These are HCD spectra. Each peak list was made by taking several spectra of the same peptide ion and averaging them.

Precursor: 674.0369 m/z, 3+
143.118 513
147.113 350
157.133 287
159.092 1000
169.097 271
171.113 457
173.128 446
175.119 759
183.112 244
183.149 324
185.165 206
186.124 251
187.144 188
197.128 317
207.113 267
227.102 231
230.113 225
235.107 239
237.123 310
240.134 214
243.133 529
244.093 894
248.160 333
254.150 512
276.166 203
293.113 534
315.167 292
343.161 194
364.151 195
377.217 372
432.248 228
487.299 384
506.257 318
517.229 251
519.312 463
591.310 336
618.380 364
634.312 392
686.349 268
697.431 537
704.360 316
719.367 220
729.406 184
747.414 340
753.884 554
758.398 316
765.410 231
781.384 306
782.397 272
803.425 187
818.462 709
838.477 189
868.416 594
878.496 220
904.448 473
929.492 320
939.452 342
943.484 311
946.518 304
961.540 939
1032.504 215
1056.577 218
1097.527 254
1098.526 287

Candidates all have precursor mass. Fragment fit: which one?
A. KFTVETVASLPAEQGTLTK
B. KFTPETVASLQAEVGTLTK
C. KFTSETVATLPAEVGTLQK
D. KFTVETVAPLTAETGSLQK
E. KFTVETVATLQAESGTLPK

B, peptide KFTPETVASLQAEVGTLTK.

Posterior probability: 0.99
Matched peaks:
147.113 → y(1)
248.160 → y(2)
519.312 → y(5)
618.380 → y(6)
747.414 → y(7)
818.462 → y(8)
946.518 → y(9)
276.166 → b(2)
377.217 → b(3)
704.360 → b(6)
803.425 → b(7)
729.406 → y(7)-H2O
929.492 → y(9)-NH3
765.410 → y(15)-NH3++
686.349 → b(6)-H2O
943.484 → b(9)-H2O
1056.577 → b(10)-H2O